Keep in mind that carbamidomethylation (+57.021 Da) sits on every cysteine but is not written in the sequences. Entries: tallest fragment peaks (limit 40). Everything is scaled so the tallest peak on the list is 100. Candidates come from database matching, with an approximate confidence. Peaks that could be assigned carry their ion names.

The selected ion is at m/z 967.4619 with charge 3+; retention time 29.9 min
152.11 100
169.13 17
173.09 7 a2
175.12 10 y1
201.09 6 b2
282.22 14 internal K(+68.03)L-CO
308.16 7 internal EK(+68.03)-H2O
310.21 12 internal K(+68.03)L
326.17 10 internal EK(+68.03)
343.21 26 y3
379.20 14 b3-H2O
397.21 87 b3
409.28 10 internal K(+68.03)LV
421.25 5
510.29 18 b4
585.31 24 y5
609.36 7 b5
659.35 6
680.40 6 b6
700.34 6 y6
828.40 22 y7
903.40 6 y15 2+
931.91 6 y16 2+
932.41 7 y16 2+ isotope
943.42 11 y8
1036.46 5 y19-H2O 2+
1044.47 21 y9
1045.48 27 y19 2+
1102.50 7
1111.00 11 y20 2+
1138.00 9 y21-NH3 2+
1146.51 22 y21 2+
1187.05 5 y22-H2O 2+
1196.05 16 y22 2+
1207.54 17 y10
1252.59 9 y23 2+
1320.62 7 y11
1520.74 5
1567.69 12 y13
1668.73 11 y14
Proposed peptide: AEK(+68.03)LVAMGGIGHTSCLYTDQDNQPAR
Probability correct: 99%
Mods: crotonylation on K3 | Molecular formula: C122H194N36O42S2 | Calculated mass: 2899.3593 Da | Mass error: +1.6 ppm | Cleavages seen: 19 of 25 | Taxon: Escherichia coli | Residues whose order the peaks leave open: A1-E2, G8-I10, S14-C15, N22-Q23, P24-A25

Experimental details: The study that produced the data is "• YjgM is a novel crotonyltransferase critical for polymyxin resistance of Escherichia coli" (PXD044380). Material from Escherichia coli was analysed. Recorded for this sample: material: whole-cell protein; genotype: wild type; extract: crotonyl-lysine peptide enrichment. The enzyme used for digestion was trypsin. Peptides were fragmented with HCD and the spectra were recorded on Q Exactive.